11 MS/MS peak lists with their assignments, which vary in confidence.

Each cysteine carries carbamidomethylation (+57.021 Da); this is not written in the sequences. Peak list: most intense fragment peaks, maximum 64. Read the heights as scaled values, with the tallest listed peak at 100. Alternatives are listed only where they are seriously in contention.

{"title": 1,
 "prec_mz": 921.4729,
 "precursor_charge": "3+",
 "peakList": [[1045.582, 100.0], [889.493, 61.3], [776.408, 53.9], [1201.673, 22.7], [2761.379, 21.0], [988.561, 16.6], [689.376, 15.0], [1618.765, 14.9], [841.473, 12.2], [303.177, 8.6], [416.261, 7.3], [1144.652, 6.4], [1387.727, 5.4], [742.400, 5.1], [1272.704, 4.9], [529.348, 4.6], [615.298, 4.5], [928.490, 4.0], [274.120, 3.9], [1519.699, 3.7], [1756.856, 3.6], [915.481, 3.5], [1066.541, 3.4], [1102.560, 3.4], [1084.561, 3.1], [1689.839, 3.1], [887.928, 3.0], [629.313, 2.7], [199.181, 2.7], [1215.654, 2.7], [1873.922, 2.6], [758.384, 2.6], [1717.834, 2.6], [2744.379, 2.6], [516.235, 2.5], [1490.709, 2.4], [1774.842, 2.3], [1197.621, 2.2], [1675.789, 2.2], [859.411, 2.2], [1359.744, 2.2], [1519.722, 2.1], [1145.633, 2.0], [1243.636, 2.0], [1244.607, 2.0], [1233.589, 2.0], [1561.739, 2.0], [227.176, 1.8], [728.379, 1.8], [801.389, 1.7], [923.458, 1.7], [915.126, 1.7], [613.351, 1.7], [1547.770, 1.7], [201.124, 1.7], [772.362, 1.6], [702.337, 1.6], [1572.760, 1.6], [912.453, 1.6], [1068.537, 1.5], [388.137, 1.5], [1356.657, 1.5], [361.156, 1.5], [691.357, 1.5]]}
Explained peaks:
m/z 303.177: y2 +QR
m/z 416.261: y3 +I
m/z 529.348: y4 +I
m/z 689.376: y5 +C
m/z 776.408: y6 +S
m/z 889.493: y7 +I
m/z 988.561: y8 +V
m/z 1045.582: y9 +G
m/z 1144.652: y10 +V
m/z 1201.673: y11 +G
m/z 1272.704: y12 +A
m/z 1387.727: y13 +S(+27.99)
m/z 1547.770: y14 +C
m/z 227.176: b2 +IL
m/z 613.351: b5 +KEE
m/z 742.400: b6 +E
m/z 841.473: b7 +V
m/z 928.490: b8 +S
m/z 1102.560: b10 +SS
m/z 1215.654: b11 +L
m/z 1490.709: b13 +CS(+27.99)
m/z 1561.739: b14 +A
m/z 1618.765: b15 +G
m/z 1717.834: b16 +V
m/z 859.411: b16 2+
m/z 1774.842: b17 +G
m/z 887.928: b17 2+
m/z 1873.922: b18 +V
m/z 1084.561: b10-H2O
m/z 772.362: b14-H2O 2+
m/z 1756.856: b17-H2O
m/z 199.181: a2
m/z 1689.839: a16
m/z 915.481: prec-H2O 3+
m/z 201.124: int(SL)
m/z 274.120: int(LC)
m/z 361.156: int(SLC)
m/z 388.137: int(EEE)
Sequence: ILKEEEVSSSLCS(+27.99)AGVGVISCIIQR - 0.90
Modified residues: formylation on S13; Molecular formula: C116H200N32O41S2; Explained intensity: 84%; Precursor neutral mass: 2761.397 Da; Stretches of unproven order: K3-E5, Q24-R25

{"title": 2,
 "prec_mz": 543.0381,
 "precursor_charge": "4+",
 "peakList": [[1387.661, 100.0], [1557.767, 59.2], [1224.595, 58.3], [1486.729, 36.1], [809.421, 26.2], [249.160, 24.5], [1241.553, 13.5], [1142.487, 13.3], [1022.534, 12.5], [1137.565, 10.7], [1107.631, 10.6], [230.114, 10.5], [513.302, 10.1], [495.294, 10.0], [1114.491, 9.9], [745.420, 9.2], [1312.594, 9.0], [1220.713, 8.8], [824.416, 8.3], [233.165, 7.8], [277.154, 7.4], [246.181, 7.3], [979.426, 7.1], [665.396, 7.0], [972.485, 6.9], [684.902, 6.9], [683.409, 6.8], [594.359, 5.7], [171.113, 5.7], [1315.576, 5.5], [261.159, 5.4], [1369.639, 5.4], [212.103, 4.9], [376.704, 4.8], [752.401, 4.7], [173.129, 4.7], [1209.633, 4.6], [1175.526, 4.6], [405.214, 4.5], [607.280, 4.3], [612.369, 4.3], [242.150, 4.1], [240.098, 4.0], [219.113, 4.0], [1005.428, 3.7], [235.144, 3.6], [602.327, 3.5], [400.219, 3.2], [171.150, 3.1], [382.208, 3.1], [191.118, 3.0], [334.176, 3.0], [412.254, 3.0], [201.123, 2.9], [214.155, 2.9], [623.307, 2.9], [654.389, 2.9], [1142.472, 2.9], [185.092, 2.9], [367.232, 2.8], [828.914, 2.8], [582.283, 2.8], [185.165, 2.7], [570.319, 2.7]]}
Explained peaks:
m/z 246.181: y2 +VK
m/z 1022.534: y9
m/z 1137.565: y10 +D
m/z 1224.595: y11 +S
m/z 1387.661: y12 +Y
m/z 1486.729: y13 +V
m/z 1557.767: y14 +A
m/z 828.914: y15 2+ +V
m/z 171.113: b2 +LG
m/z 412.254: b4 +IQ
m/z 513.302: b5 +T
m/z 612.369: b6 +V
m/z 683.409: b7 +A
m/z 1369.639: y12-H2O
m/z 495.294: b5-H2O
m/z 594.359: b6-H2O
m/z 665.396: b7-H2O
m/z 173.129: int(TV-CO)
m/z 201.123: int(TV)
m/z 212.103: int(QT-H2O)
m/z 214.155: int(IQ-CO)
m/z 230.114: int(QT)
m/z 242.150: int(IQ)
m/z 334.176: int(AVY)
m/z 400.219: int(GIQT)
Sequence: LGIQTVAVYSDAD(-18.01)RDSLHVK - 0.40; alternatively LGIQTVAVYSDADRD(-18.01)SLHVK - 0.40; alternatively LGIQTVAVYSDADRDS(-18.01)LHVK - 0.05
Too few site-determining ions to place the modification firmly.
Precursor neutral mass: 2168.123 Da

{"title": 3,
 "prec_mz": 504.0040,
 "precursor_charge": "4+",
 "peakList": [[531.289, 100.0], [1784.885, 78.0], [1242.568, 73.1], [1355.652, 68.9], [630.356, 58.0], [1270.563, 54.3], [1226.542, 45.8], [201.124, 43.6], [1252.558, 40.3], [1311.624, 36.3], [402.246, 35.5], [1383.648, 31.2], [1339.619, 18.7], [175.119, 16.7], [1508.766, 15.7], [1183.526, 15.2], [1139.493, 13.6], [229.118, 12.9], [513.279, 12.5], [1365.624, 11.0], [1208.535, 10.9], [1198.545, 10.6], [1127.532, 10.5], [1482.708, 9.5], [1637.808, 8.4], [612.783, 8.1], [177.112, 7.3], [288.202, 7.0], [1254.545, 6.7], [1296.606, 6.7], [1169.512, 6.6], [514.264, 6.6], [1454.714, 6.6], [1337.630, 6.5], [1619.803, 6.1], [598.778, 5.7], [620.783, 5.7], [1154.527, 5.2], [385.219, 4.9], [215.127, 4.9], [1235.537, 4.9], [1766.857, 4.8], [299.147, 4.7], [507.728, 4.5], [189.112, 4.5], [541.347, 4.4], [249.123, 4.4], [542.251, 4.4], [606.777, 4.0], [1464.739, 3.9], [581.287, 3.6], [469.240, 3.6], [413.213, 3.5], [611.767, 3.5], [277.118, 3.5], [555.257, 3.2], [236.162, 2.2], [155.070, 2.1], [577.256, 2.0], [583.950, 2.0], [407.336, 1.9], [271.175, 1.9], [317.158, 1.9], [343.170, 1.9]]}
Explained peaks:
m/z 175.119: y1 +R
m/z 288.202: y2 +L
m/z 402.246: y3 +N
m/z 531.289: y4 +E
m/z 630.356: y5 +V
m/z 1637.808: y15
m/z 1784.885: y16 +F
m/z 229.118: b2 +DL
m/z 1169.512: b11
m/z 1270.563: b12 +T
m/z 1383.648: b13 +I
m/z 1482.708: b14 +V
m/z 271.175: y2-NH3
m/z 385.219: y3-NH3
m/z 513.279: y4-H2O
m/z 514.264: y4-NH3
m/z 1619.803: y15-H2O
m/z 1252.558: b12-H2O
m/z 1365.624: b13-H2O
m/z 201.124: a2
m/z 1242.568: a12
m/z 1355.652: a13
m/z 1454.714: a14
Sequence: DLFEGILQAGSTIVENLR with a calcium ion in place of two protons (+37.947 Da); the site is not settled - 0.90
Precursor neutral mass: 2011.987 Da

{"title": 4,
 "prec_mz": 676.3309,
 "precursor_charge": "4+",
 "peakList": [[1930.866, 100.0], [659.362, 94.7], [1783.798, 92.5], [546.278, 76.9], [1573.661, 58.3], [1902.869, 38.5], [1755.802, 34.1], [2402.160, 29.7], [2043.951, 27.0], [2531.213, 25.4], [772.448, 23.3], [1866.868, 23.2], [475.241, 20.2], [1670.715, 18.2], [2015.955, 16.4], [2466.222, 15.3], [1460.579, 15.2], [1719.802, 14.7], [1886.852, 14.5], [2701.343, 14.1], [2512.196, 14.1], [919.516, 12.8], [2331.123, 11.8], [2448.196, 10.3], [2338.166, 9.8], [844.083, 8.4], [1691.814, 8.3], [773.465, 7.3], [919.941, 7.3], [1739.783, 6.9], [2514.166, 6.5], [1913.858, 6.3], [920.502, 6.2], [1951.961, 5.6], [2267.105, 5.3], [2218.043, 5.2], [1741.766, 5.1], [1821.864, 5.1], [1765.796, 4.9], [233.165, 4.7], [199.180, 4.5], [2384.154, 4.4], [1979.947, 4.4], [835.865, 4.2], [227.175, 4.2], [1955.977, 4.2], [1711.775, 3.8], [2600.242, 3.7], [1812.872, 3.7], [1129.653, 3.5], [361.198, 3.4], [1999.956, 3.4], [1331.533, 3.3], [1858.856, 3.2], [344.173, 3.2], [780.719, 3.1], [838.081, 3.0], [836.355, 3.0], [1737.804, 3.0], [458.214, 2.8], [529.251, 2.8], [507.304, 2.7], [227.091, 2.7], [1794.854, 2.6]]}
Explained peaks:
m/z 361.198: y2 +WR
m/z 475.241: y3 +N
m/z 546.278: y4 +A
m/z 659.362: y5 +L
m/z 772.448: y6 +I
m/z 919.516: y7 +F
m/z 1129.653: y9 +PL
m/z 1955.977: y15
m/z 2218.043: y17 +M(+15.99)D
m/z 2331.123: y18 +L
m/z 2402.160: y19 +A
m/z 844.083: y20 3+ +Q
m/z 1331.533: b11
m/z 1460.579: b12 +E
m/z 1573.661: b13 +L
m/z 1670.715: b14 +P
m/z 835.865: b14 2+
m/z 1783.798: b15 +L
m/z 1930.866: b16 +F
m/z 2043.951: b17 +I
m/z 344.173: y2-NH3
m/z 458.214: y3-NH3
m/z 529.251: y4-NH3
m/z 2338.166: y19-CH4SO
m/z 2384.154: y19-H2O
m/z 2466.222: y20-CH4SO
m/z 2512.196: y20-H2O
m/z 1719.802: b15-CH4SO
m/z 1765.796: b15-H2O
m/z 1866.868: b16-CH4SO
m/z 1979.947: b17-CH4SO
m/z 1755.802: a15
m/z 1902.869: a16
m/z 2015.955: a17
m/z 199.180: int(IL-CO)
m/z 227.175: int(IL)
Sequence: TAQALM(+15.99)DFNREELPLFILANWR, carrying a calcium ion in place of two protons (+37.947 Da) at an undetermined site - 0.90
Precursor neutral mass: 2701.294 Da

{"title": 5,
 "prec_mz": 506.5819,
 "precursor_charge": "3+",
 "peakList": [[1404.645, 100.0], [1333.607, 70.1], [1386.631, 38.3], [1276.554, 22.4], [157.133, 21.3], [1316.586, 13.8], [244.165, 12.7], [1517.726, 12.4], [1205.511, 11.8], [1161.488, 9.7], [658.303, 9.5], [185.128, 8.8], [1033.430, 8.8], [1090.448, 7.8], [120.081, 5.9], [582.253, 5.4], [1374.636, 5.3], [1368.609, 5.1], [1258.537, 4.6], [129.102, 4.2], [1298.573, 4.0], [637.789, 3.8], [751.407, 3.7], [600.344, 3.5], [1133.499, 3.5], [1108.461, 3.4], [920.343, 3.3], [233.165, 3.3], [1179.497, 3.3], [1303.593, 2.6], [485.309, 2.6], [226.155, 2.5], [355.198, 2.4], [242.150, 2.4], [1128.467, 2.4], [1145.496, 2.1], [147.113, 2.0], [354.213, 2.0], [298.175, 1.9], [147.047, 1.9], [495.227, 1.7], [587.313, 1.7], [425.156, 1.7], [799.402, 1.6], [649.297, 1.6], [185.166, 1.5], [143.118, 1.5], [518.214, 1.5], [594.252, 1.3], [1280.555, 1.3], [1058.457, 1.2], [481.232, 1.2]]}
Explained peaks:
m/z 147.113: y1 +K
m/z 244.165: y2 +P
m/z 485.309: y4 +LQ
m/z 495.227: y8 2+
m/z 582.253: y10 2+ +SS
m/z 1333.607: y12 +GI
m/z 1404.645: y13 +A
m/z 185.128: b2 +LA
m/z 242.150: b3 +G
m/z 1033.430: b10
m/z 129.102: y1-H2O
m/z 226.155: y2-H2O
m/z 354.213: y3-H2O
m/z 355.198: y3-NH3
m/z 1058.457: y9-H2O
m/z 1145.496: y10-H2O
m/z 1316.586: y12-NH3
m/z 658.303: y12-H2O 2+
m/z 1386.631: y13-H2O
m/z 157.133: a2
m/z 1517.726: prec
m/z 120.081: F immonium
Sequence: LAGISSGFFDLQPK and a calcium ion in place of two protons (+37.947 Da), position not fixed by the fragments - 0.90
Taxon: Arabidopsis thaliana; Precursor neutral mass: 1516.724 Da

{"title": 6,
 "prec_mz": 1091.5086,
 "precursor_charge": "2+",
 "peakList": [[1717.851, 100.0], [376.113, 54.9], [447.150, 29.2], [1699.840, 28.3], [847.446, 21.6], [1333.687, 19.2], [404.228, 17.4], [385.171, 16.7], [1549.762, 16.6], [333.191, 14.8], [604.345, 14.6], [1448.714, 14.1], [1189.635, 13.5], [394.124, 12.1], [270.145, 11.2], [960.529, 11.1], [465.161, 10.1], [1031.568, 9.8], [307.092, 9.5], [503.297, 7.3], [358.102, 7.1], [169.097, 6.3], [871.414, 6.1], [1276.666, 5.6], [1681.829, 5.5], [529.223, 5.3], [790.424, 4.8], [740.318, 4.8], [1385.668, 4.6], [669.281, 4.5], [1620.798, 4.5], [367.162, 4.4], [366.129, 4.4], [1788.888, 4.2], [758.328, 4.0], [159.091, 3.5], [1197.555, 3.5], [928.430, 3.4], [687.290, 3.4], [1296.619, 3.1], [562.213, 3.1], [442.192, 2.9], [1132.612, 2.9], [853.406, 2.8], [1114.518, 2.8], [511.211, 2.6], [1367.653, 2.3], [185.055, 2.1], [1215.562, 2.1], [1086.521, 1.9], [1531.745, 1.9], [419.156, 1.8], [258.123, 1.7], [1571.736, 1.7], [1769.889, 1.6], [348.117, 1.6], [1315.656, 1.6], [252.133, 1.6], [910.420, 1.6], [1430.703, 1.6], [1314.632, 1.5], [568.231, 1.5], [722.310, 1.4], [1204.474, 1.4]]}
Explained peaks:
m/z 333.191: y2 +WK
m/z 404.228: y3 +A
m/z 503.297: y4 +V
m/z 604.345: y5 +T
m/z 790.424: y6 +W
m/z 847.446: y7 +G
m/z 960.529: y8 +L
m/z 1031.568: y9 +A
m/z 1132.612: y10 +T
m/z 1189.635: y11 +G
m/z 1276.666: y12 +S
m/z 1333.687: y13 +G
m/z 1448.714: y14 +D
m/z 1549.762: y15 +T
m/z 1620.798: y16 +A
m/z 1717.851: y17 +P
m/z 1788.888: y18 +A
m/z 307.092: b2 +(+27.99)-YD
m/z 394.124: b3 +S
m/z 465.161: b4 +A
m/z 562.213: b5 +P
m/z 1430.703: y14-H2O
m/z 1531.745: y15-H2O
m/z 1699.840: y17-H2O
m/z 376.113: b3-H2O
m/z 447.150: b4-H2O
m/z 1204.474: b13-H2O
m/z 366.129: a3
m/z 169.097: int(AP)
m/z 252.133: int(PAT-H2O)
m/z 258.123: int(AW)
m/z 270.145: int(PAT)
m/z 385.171: int(PATD)
m/z 442.192: int(PATDG)
m/z 529.223: int(PATDGS)
m/z 159.091: W immonium
Sequence: (+27.99)-YDSAPATDGSGTALGWTVAWK - 0.85
Modified residues: formylation on the N-terminus; Molecular formula: C98H140N24O33; Explained intensity: 85%; Taxon: Streptomyces avidinii; Precursor neutral mass: 2181.003 Da; Stretches of unproven order: Y1-D2, W20-K21

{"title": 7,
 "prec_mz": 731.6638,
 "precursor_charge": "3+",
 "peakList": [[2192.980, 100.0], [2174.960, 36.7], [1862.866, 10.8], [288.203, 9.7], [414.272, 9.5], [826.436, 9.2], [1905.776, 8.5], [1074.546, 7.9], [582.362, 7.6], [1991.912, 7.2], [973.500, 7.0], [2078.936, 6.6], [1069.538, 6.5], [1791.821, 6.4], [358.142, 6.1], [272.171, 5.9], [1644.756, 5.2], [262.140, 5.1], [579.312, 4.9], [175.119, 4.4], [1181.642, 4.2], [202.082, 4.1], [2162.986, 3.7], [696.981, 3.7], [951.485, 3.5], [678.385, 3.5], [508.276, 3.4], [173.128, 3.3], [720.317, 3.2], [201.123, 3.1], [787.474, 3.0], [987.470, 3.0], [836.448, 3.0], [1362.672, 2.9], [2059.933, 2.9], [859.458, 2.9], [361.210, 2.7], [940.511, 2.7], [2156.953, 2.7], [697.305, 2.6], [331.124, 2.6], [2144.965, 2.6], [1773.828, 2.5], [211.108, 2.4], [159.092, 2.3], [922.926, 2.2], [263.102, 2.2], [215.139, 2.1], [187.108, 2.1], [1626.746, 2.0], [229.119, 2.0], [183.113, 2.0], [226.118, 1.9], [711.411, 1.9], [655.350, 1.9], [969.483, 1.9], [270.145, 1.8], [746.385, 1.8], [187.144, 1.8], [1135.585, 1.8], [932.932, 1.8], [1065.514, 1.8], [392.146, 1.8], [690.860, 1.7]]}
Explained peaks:
m/z 175.119: y1 +R
m/z 288.203: y2 +L
m/z 787.474: y7
m/z 1644.756: y15
m/z 1791.821: y16 +F
m/z 1862.866: y17 +A
m/z 1991.912: y18 +E
m/z 2078.936: y19 +S
m/z 202.082: b2 +NS
m/z 331.124: b3 +E
m/z 1905.776: b18
m/z 1626.746: y15-H2O
m/z 1773.828: y16-H2O
m/z 922.926: y17-H2O 2+
m/z 2192.980: prec
Sequence: NSEAFSSNSIAMEGILSELR and a calcium ion in place of two protons (+37.947 Da), position not fixed by the fragments - 0.40
Precursor neutral mass: 2191.970 Da

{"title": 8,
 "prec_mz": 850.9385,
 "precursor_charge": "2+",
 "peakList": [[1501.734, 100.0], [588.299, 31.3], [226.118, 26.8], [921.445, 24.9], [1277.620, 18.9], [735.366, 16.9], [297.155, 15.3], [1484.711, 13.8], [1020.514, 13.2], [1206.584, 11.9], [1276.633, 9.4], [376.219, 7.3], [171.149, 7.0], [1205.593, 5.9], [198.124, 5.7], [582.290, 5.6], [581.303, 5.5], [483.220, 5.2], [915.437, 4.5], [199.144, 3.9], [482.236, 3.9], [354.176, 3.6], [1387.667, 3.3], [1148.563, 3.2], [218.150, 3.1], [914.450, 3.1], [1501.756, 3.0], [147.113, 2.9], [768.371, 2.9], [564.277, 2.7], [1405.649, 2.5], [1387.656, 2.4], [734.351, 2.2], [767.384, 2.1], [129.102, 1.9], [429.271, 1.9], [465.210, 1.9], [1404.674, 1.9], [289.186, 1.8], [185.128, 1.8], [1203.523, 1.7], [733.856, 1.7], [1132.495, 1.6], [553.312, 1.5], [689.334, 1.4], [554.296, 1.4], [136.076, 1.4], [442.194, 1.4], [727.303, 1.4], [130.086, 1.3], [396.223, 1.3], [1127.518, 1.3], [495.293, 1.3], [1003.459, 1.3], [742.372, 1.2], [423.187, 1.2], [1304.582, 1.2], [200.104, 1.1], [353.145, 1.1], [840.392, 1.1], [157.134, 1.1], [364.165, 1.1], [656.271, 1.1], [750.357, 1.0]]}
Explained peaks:
m/z 147.113: y1 +K
m/z 218.150: y2 +A
m/z 289.186: y3 +A
m/z 376.219: y4 +S
m/z 588.299: y6 +PD
m/z 735.366: y7 +F
m/z 921.445: y8 +W
m/z 1020.514: y9 +V
m/z 1148.563: y10 +Q
m/z 1205.593: y11 +G
m/z 1276.633: y12 +A
m/z 1501.734: y14 +PQ
m/z 199.144: b2 +VV
m/z 495.293: b5 +PQA
m/z 129.102: y1-H2O
m/z 130.086: y1-NH3
m/z 1387.667: y13-NH3
m/z 1484.711: y14-NH3
m/z 742.372: y14-H2O 2+
m/z 171.149: a2
m/z 198.124: int(PQ-CO)
m/z 200.104: int(QA)
m/z 226.118: int(PQ)
m/z 297.155: int(PQA)
m/z 354.176: int(PQAG)
m/z 396.223: int(VPQA)
m/z 442.194: int(PDSAA)
m/z 482.236: int(PQAGQ)
m/z 581.303: int(PQAGQV)
Sequence: VVPQAGQVWFPDSAAK at M+1 - 0.90
Modified residues: none; Molecular formula: C79H118N20O22; Explained intensity: 77%; Precursor neutral mass: 1699.862 Da (M+1 peak); Stretches of unproven order: P3-Q4, P11-D12

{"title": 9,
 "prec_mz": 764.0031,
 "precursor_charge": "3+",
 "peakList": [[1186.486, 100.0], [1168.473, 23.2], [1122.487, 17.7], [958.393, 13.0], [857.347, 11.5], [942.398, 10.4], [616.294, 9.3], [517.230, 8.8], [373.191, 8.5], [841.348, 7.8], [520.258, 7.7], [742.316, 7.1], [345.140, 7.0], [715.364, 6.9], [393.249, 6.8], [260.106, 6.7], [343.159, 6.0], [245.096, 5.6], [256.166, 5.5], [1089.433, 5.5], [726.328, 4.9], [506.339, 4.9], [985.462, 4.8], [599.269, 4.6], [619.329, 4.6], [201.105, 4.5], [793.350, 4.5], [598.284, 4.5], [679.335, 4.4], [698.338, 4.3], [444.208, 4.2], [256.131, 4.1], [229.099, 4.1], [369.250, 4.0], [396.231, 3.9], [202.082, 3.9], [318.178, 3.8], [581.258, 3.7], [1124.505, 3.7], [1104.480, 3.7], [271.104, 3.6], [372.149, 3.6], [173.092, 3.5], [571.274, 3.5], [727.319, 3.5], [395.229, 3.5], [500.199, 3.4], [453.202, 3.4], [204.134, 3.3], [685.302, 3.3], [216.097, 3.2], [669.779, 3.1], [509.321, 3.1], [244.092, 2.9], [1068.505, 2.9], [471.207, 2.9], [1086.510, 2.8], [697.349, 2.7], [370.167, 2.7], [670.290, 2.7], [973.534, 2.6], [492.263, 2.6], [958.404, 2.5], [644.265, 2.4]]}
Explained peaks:
m/z 204.134: y2 +GK
m/z 318.178: y3 +N
m/z 685.302: y6 +GYM(+15.99)
m/z 742.316: y7 +G
m/z 857.347: y8 +N(+0.98)
m/z 958.393: y9 +T
m/z 1089.433: y10 +M
m/z 1186.486: y11 +P
m/z 644.265: y12 2+ +T
m/z 173.092: b2 +AT
m/z 517.230: b5 +TNE
m/z 616.294: b6 +V
m/z 715.364: b7 +V
m/z 793.350: y8-CH4SO
m/z 1122.487: y11-CH4SO
m/z 1168.473: y11-H2O
m/z 256.131: b3-H2O
m/z 500.199: b5-NH3
m/z 598.284: b6-H2O
m/z 599.269: b6-NH3
m/z 697.349: b7-H2O
m/z 698.338: b7-NH3
m/z 985.462: b10-H2O
m/z 1086.510: b11-H2O
m/z 201.105: int(PM-CO)
m/z 202.082: int(SN)
m/z 216.097: int(TN)
m/z 229.099: int(PM)
m/z 244.092: int(NE)
m/z 343.159: int(NEV)
m/z 345.140: int(TNE)
m/z 444.208: int(TNEV)
Sequence: ATTNEVVSNSTPMTN(+0.98)GGYM(+15.99)NGK - 0.99
Modified residues: deamidation on N15 and oxidation on M19; Molecular formula: C92H148N26O38S2; Explained intensity: 67%; Precursor neutral mass: 2288.987 Da; Stretches of unproven order: A1-T2, T3-E5, S8-S10, G17-M19, G21-K22

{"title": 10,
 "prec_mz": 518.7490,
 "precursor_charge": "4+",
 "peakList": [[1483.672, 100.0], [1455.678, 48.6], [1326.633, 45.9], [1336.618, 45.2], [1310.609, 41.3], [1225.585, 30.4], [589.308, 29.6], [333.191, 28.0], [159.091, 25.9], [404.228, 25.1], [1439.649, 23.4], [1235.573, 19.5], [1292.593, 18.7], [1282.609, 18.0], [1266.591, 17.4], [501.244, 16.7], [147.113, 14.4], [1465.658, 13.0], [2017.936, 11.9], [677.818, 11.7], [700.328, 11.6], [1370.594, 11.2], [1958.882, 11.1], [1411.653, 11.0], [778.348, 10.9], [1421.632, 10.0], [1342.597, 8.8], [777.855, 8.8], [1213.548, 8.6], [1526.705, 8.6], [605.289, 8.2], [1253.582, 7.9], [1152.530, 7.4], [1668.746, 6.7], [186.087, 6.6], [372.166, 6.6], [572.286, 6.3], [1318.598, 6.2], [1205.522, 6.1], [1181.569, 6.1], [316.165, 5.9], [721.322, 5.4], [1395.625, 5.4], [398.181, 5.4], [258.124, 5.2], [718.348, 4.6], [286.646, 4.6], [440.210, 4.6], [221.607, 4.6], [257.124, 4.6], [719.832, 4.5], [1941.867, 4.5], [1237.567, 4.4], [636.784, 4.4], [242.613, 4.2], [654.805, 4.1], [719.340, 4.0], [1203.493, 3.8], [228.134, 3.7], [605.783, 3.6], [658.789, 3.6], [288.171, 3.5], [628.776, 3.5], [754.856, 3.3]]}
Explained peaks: none
Sequence: no reliable match
Precursor neutral mass: 2070.967 Da

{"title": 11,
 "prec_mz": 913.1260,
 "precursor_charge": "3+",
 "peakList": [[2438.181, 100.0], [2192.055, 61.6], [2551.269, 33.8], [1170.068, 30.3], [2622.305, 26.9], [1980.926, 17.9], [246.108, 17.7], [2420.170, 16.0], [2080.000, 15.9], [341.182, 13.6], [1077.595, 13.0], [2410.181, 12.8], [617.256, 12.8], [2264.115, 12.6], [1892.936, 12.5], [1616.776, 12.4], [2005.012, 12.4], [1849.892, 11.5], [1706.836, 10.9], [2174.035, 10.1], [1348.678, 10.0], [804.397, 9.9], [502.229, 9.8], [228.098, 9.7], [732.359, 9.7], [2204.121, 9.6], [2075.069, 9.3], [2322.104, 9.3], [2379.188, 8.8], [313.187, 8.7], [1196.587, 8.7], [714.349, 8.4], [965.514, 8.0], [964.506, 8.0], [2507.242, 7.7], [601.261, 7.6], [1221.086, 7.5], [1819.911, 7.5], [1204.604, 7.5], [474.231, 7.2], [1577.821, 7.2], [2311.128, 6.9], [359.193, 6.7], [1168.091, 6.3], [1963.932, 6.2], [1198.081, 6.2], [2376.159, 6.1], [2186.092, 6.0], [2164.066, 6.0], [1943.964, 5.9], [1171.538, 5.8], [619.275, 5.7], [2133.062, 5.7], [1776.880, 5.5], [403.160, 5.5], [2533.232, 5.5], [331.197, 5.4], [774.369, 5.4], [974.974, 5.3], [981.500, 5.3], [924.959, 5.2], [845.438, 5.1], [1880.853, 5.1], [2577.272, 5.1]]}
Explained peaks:
m/z 1196.587: y11
m/z 1577.821: y15
m/z 1892.936: y18 +AED
m/z 2379.188: y22
m/z 246.108: b3 +SGT
m/z 359.193: b4 +I
m/z 619.275: b6 +ME
m/z 732.359: b7 +L
m/z 845.438: b8 +L
m/z 1880.853: b18
m/z 2192.055: b21 +TPL
m/z 1170.068: b22 2+ +F
m/z 2438.181: b23 +V
m/z 2551.269: b24 +I
m/z 2622.305: b25 +A
m/z 228.098: b3-H2O
m/z 341.182: b4-H2O
m/z 601.261: b6-H2O
m/z 714.349: b7-H2O
m/z 2174.035: b21-H2O
m/z 2322.104: b22-NH3
m/z 2420.170: b23-H2O
m/z 2533.232: b24-H2O
m/z 331.197: a4
m/z 2410.181: a23
Sequence: SGTIMELLAEDGKPVSVDTPLFVIAP + a calcium ion in place of two protons (+37.947 Da) (site open) - 0.90
Precursor neutral mass: 2736.356 Da

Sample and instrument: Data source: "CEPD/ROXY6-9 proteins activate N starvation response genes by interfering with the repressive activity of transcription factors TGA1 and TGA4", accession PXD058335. The sample was prepared from Arabidopsis thaliana. Proteolysis was carried out with trypsin. Instrument used: Q Exactive HF. Processing: isotope clusters collapsed and converted to charge 1; other peaks left as measured.